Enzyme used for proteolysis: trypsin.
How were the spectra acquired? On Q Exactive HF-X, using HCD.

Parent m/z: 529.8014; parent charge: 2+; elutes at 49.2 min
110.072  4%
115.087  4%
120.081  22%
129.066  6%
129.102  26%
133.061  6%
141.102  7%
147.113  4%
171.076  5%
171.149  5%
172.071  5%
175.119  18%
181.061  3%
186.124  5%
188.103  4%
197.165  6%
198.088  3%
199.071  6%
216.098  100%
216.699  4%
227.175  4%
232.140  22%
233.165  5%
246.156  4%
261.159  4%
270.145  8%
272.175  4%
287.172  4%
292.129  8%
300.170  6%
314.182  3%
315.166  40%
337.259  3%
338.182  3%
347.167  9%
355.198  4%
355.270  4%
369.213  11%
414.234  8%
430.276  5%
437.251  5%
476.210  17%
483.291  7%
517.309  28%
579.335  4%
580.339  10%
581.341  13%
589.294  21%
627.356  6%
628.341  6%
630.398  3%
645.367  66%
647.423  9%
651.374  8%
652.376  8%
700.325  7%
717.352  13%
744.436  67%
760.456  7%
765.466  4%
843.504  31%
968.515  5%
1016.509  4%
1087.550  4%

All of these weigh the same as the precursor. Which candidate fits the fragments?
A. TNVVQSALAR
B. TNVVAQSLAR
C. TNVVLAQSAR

(A)
Per candidate, the matched b and y ions number 10 for A, 8 for B and 8 for C.

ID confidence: 99%
Peak labels: 216.098 [b2]; 744.436 [y7]; 645.367 [y6]; 315.166 [b3]; 843.504 [y8]; 517.309 [y5]; 175.119 [y1]; 414.234 [b4]; 199.071 [b2-NH3]; 627.356 [y6-H2O]; 628.341 [y6-NH3]; 430.276 [y4]; 188.103 [a2]; 246.156 [y2]; 287.172 [a3]; 198.088 [b2-H2O]; 314.182 [y6-H2O 2+]